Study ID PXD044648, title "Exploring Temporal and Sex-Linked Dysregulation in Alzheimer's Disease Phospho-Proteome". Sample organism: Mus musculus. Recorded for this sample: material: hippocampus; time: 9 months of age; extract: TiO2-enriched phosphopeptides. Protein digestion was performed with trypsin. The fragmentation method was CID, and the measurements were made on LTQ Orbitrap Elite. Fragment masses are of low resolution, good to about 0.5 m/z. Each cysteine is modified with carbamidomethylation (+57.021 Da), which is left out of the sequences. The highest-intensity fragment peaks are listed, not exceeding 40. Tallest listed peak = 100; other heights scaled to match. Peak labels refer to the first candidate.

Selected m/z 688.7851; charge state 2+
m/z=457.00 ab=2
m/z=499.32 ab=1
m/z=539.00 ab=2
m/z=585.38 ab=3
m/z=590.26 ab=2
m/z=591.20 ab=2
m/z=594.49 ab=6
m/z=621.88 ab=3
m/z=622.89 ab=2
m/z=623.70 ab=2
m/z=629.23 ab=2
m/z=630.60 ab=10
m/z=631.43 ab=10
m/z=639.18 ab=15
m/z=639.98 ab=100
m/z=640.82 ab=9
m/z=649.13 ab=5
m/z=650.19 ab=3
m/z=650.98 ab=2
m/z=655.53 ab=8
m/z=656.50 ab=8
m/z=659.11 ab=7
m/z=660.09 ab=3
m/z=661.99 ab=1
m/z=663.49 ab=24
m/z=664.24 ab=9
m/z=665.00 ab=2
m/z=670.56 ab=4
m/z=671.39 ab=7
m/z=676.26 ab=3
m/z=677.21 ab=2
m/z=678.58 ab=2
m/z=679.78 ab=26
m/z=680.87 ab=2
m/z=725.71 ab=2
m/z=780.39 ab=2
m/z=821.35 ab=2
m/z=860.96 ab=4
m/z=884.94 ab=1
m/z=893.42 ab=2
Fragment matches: 499.32 is b4-H3PO4, 639.98 is prec-H3PO4(2+), 679.78 is prec-H2O(2+), 780.39 is y8, 893.42 is y9
Match: RCS(ph)LTGSEGSSR
Assignment confidence: 0.85
Other contenders: something else (prob. 0.15)
Error: +0.4 ppm
Cleavages seen: 2 of 11
Protein's organism: Mus musculus
Order not fixed by the main ion series: R1-S3, T5-R12